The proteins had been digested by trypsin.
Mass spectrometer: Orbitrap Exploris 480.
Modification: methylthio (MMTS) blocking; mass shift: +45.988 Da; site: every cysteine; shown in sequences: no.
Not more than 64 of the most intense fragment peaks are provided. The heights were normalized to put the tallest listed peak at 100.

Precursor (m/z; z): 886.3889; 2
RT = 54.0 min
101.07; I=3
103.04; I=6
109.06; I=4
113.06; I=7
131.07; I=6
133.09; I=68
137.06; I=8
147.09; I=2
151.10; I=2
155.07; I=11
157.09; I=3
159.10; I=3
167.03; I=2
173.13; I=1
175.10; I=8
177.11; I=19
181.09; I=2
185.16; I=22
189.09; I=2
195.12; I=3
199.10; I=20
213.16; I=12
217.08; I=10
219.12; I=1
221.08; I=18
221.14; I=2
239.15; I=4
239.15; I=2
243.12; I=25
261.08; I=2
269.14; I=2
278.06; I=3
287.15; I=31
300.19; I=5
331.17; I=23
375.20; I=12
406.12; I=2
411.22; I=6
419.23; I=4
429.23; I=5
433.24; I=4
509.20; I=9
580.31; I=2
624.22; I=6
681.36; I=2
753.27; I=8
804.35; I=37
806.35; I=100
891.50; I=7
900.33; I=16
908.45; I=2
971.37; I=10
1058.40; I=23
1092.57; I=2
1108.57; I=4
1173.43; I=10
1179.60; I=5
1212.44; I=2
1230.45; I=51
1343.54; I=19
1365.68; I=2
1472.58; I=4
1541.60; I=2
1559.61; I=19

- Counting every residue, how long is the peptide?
  Residues: 16.

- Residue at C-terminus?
  Arginine, symbol R.

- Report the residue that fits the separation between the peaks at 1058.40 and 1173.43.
  For a gap of 115.03, the match is aspartate (D), with residue mass 115.03.

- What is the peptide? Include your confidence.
  VISELGDSAFEDQCGR
Assignment confidence: secure

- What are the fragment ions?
    509.20 y4
  624.22 y5
  753.27 y6
  900.33 y7
  971.37 y8
  1058.40 y9
  1173.43 y10
  1230.45 y11
  1343.54 y12
  1472.58 y13
  1559.61 y14
  213.16 b2
  300.19 b3
  429.23 b4
  1212.44 y11-18
  1541.60 y14-18
  411.22 b4-18
  185.16 a2
  101.07 imm Q

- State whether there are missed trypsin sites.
  No.

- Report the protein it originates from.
  Beta carbonic anhydrase 1, chloroplastic (BCA1, P27140), residues 264 to 279 (other genes whose proteins hold it: 2).

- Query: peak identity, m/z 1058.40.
  Identity of m/z 1058.40: y9 - the last 9 residues (SAFEDQCGR), charge 1+.

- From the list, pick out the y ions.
  y4, y5, y6, y7, y8, y9, y10, y11, y12, y13 and y14.